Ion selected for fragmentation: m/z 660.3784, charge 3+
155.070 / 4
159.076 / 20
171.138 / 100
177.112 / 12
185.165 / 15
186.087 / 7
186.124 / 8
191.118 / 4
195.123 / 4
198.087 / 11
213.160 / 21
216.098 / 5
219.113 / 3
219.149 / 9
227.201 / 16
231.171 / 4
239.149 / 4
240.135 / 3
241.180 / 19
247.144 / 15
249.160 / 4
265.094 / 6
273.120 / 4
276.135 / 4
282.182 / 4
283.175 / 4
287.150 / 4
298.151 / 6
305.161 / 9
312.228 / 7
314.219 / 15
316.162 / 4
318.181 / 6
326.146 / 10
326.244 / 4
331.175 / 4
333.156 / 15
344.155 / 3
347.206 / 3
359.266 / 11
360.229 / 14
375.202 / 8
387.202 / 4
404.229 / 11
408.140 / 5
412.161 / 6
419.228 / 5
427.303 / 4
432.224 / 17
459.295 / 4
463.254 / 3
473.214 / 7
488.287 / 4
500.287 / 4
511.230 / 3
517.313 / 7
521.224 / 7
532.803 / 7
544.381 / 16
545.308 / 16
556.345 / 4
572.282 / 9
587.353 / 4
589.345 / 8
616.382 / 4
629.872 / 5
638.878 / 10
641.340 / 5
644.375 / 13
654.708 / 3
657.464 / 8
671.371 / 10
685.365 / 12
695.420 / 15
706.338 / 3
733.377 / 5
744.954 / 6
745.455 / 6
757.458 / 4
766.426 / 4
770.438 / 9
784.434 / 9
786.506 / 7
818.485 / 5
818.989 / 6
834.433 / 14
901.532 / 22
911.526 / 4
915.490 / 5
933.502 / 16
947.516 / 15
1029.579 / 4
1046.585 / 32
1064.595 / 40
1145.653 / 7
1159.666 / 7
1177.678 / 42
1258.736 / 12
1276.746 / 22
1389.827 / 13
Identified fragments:
| m/z | ion |
|---|---|
| 231.171 | y2 |
| 359.266 | y3 |
| 544.381 | y4 |
| 657.464 | y5 |
| 786.506 | y6 |
| 901.532 | y7 |
| 1064.595 | y8 |
| 532.803 | y8²⁺ |
| 1177.678 | y9 |
| 589.345 | y9²⁺ |
| 1276.746 | y10 |
| 638.878 | y10²⁺ |
| 1389.827 | y11 |
| 695.420 | y11²⁺ |
| 744.954 | y12²⁺ |
| 818.485 | y13²⁺ |
| 159.076 | b2 |
| 216.098 | b3 |
| 273.120 | b4 |
| 344.155 | b5 |
| 213.160 | y2-H2O |
| 1046.585 | y8-H2O |
| 1159.666 | y9-H2O |
| 1258.736 | y10-H2O |
| 629.872 | y10-H2O²⁺ |
| 198.087 | b3-H2O |
| 326.146 | b5-H2O |
| 473.214 | b6-H2O |
| 572.282 | b7-H2O |
| 685.365 | b8-H2O |
| 784.434 | b9-H2O |
| 316.162 | a5 |
| 654.708 | precursor-NH3³⁺ |
| 186.087 | int GGA |
| 276.135 | int GAF |
| 312.228 | int VLV |
| 318.181 | int AFV |
| 326.244 | int LVL |
| 333.156 | int GGAF |
| 360.229 | int FVL |
| 375.202 | int GAFV |
| 408.140 | int YDE |
| 427.303 | int IK[+57.0215]K |
| 459.295 | int FVLV |
| 521.224 | int LYDE |
| 556.345 | int EIK[+57.0215]K |
| 745.455 | y12²⁺ iso1 |
| 818.989 | y13²⁺ iso1 |
Rank 1: GTGGAFVLVLYDEIK[+57.0215]KVL
Probability correct: 85%
Mods: carbamidomethylation on K15
Chemical formula: C93H151N21O26
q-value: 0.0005

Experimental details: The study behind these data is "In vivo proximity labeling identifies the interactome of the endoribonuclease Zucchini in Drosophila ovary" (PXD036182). The sample comes from Drosophila melanogaster. TurboID proximity labeling in Drosophila ovaries was used to map the proximal proteome of the piRNA biogenesis endoribonuclease Zucchini (Zuc). Biotinylated peptides from ovaries expressing Zuc-TurboID were compared with a control TurboID construct, here a nuclear export signal (NES) TurboID. The sample: material: ovary; extract: streptavidin-enriched biotinylated peptides. The proteins underwent trypsin digestion. How were the spectra acquired? On Orbitrap Eclipse, using HCD.